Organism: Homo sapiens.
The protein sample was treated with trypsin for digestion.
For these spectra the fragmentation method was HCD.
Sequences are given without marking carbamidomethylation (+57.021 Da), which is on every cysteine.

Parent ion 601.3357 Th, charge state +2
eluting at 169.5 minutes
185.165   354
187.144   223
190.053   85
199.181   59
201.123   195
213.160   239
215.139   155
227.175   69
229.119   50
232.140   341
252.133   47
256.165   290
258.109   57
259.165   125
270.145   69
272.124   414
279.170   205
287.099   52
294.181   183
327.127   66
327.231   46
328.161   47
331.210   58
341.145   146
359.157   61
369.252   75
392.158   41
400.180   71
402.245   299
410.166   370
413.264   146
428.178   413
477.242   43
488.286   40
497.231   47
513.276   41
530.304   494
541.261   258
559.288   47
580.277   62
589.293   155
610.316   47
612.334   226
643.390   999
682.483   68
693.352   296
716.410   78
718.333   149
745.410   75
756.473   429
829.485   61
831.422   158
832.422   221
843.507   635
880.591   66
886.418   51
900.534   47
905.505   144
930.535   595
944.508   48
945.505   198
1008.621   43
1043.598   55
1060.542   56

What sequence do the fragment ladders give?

Precursor neutral mass is 1200.657 Da (m/z 601.3357, charge state 2+).

y series | from C-terminus | start H2O + H+ (19.018):
y2 232.140: +213.122 = tentatively G + R, or N + V, order unknown
y3 331.210: +99.070 = V
y4 402.245: +71.035 = A
y5 530.304: +128.059 = Q
y6 643.390: +113.086 = L/I
y7 756.473: +113.083 = L/I
y8 843.507: +87.034 = S
y9 930.535: +87.028 = S
How far from the last y ion to MH+? 271.13 = tentatively D + R, order unknown

With a proton (1.007) as the starting point, the b ladder from the N-terminus reads:
b2 272.124: +271.117 = tentatively D + R, order unknown
b3 359.157: +87.033 = S

What the steps support is [271.117]SSLLQAV[213.122]; they leave the rest open. L stands for leucine or isoleucine, which have the same mass.

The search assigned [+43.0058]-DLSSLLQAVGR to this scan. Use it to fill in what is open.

[+43.0058]-DL accounts for the 271.117 gap (calc. 271.117).
GR accounts for the 213.122 gap (calc. 213.123).
Peptide mass: 1200.646 Da (calculated).

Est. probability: 99%
Fragment assignments: 232.14 -> y2, 331.21 -> y3, 402.25 -> y4, 530.30 -> y5, 643.39 -> y6, 756.47 -> y7, 843.51 -> y8, 930.54 -> y9, 272.12 -> b2, 359.16 -> b3, 513.28 -> y5-NH3, 341.15 -> b3-H2O, 428.18 -> b4-H2O, 541.26 -> b5-H2O, 199.18 -> int LL-CO, 201.12 -> int LS, 227.18 -> int LL